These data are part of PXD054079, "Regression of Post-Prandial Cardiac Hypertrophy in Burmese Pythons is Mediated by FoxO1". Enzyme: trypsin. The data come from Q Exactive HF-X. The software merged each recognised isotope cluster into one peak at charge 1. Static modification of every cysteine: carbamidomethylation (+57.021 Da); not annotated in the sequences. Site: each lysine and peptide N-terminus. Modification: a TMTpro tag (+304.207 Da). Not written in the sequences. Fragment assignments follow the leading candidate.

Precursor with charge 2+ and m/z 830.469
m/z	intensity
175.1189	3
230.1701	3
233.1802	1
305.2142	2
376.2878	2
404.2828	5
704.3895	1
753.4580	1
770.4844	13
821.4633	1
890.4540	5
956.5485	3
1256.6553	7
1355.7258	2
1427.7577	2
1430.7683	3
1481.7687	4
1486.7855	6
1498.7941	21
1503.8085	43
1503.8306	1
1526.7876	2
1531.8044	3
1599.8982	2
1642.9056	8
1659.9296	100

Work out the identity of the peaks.
y1 +R 175.1189 | y3 +KY 770.4844 | y5 +AD 956.5485 | y8 +GNE 1256.6553 | b1 +V 404.2828 | b4 +GNE 704.3895 | b6 +AD 890.4540 | y3-17 753.4580 | a1 376.2878 | p-18(2+) 821.4633 | p 1659.9296 | intact tag 305.2142

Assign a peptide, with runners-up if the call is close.
VGNEADKYR (prob. 99%)